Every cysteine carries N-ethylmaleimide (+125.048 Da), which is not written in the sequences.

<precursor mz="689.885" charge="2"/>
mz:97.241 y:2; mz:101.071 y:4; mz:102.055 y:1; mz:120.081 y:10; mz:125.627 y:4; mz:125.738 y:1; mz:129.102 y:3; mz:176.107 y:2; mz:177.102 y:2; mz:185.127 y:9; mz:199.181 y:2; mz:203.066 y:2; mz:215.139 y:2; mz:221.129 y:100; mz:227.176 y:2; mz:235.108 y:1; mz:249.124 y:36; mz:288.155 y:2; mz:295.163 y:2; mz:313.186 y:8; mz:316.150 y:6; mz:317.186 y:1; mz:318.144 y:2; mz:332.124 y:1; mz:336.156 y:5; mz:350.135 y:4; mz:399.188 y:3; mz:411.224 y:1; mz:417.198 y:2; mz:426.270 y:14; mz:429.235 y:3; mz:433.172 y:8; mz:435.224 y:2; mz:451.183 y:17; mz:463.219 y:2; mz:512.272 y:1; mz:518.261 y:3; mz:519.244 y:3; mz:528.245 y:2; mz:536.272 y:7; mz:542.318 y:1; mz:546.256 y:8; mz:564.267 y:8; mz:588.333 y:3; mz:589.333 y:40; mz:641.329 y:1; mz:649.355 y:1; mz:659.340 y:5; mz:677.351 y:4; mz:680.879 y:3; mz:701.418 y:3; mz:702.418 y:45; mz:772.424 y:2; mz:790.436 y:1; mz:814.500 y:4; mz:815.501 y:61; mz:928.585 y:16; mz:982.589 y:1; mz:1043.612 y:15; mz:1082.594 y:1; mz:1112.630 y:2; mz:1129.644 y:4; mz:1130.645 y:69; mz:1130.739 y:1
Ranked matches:
- TFSDILLYIQR[Label:13C(6)15N(4)] [high]
Mods: a heavy SILAC label on R11 | Calculated monoisotopic mass: 1377.7532 Da | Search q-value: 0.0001 | Source protein: Eukaryotic translation initiation factor 3 subunit L (eIF3l, Q9VTU4) | Protein positions: 306-316 | Neutral mass: 1377.755 Da | Order not shown by the fragments: T1-F2
Explained peaks: 185.127 -> y1 | 313.186 -> y2 | 426.270 -> y3 | 589.333 -> y4 | 702.418 -> y5 | 815.501 -> y6 | 928.585 -> y7 | 1043.612 -> y8 | 1130.645 -> y9 | 249.124 -> b2 | 336.156 -> b3 | 451.183 -> b4 | 564.267 -> b5 | 677.351 -> b6 | 790.436 -> b7 | 1112.630 -> y9-H2O | 318.144 -> b3-H2O | 433.172 -> b4-H2O | 546.256 -> b5-H2O | 659.340 -> b6-H2O | 772.424 -> b7-H2O | 221.129 -> a2 | 536.272 -> a5 | 649.355 -> a6 | 680.879 -> precursor-H2O 2+ | 199.181 -> int IL-CO | 203.066 -> int SD | 227.176 -> int IL | 235.108 -> int FS | 316.150 -> int SDI | 332.124 -> int FSD-H2O | 350.135 -> int FSD | 429.235 -> int SDIL | 463.219 -> int FSDI | 101.071 -> imm. Q | 120.081 -> imm. F

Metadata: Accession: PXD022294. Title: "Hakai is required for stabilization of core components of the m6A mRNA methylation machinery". Material from Drosophila melanogaster was analysed. The sample: strain: S2R+; material: cells; silac mix: Hakai knockdown (heavy) vs lacZ control knockdown (light), forward. For digestion, trypsin was used. Which instrument and fragmentation? Q Exactive Plus and HCD.